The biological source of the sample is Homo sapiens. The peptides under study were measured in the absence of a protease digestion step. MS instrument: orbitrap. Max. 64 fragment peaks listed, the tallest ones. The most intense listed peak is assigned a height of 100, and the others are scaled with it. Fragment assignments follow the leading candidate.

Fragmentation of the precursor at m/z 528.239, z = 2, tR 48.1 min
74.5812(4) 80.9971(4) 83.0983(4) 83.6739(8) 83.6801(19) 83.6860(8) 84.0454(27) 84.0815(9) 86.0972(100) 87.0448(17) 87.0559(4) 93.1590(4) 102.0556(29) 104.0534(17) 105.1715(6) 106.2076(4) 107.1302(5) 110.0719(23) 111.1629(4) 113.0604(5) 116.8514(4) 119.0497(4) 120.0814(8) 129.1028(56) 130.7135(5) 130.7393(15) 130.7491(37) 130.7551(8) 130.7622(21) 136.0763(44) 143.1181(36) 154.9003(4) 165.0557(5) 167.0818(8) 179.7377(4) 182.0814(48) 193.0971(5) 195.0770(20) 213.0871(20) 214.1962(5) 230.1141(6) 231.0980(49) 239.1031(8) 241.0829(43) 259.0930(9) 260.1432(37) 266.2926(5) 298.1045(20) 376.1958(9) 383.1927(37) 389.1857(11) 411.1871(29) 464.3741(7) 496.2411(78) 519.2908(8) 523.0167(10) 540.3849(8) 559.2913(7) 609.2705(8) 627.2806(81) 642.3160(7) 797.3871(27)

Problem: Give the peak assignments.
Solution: [(84.0454, "imm. E-H2O"), (84.0815, "imm. K-NH3"), (86.0972, "imm. L/I"), (102.0556, "a1"), (104.0534, "imm. M"), (136.0763, "imm. Y"), (182.0814, "y1"), (231.0980, "a2"), (239.1031, "y2"), (241.0829, "b2-H2O"), (259.0930, "b2"), (260.1432, "internal-MK"), (298.1045, "b3-H2O"), (389.1857, "internal-MKE"), (411.1871, "b4-H2O"), (496.2411, "y4"), (609.2705, "y5-H2O"), (627.2806, "y5"), (797.3871, "y7")]

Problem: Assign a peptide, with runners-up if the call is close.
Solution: EEGLMKEGY (99%)

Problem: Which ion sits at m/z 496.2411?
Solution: You are looking at y4 at m/z 496.2411, which corresponds to the last 4 residues (KEGY), charge 1+.

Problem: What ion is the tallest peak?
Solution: The annotation at m/z 86.0972 is imm. L/I, which stands for the immonium ion of leucine or isoleucine.

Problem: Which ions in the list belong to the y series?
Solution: y1, y2, y4, y5 and y7.

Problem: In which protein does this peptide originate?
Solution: LIM domain only protein 3 (LMO3, Q8TAP4), residues 132 to 140.